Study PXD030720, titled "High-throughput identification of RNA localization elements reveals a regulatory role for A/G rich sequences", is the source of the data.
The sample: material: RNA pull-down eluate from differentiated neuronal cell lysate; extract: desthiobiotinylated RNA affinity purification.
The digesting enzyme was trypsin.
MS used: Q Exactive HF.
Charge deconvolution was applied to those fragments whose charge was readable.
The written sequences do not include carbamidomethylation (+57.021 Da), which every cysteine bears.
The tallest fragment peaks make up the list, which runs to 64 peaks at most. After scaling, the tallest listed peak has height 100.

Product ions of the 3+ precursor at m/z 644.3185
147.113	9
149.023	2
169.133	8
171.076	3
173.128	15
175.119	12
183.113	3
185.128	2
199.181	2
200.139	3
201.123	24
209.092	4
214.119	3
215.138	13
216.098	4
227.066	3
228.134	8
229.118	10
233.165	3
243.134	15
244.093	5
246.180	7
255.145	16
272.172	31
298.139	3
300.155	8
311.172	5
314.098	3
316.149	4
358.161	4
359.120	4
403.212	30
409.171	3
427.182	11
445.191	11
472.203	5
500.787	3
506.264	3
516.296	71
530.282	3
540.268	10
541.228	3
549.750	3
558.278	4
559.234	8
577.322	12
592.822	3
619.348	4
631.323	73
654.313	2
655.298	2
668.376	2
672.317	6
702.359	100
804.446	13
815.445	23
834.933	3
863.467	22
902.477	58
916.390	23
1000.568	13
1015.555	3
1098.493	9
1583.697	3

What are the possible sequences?
IEDSINEDLSLADLMPR
Conf.: 99%

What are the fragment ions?
702.359,y6
631.323,y5
516.296,y4
902.477,y8
272.172,y2
403.212,y3
201.123,internal SI
815.445,y7
916.390,b8
255.145,y2-NH3
173.128,internal SI-CO
243.134,b2
215.138,a2
175.119,y1
427.182,b4-H2O
445.191,b4
540.268,b5-H2O
229.118,internal DL
1098.493,b10-H2O
300.155,internal LAD
228.134,internal IN
672.317,b6
472.203,internal INED
244.093,internal NE
216.098,internal NE-CO
359.120,internal NED
358.161,b3
558.278,b5
316.149,internal DSI
1015.555,y9
298.139,internal DSI-H2O
183.113,internal SI-H2O
530.282,a5
200.139,internal IN-CO
654.313,b6-H2O
655.298,b6-NH3
185.128,internal LA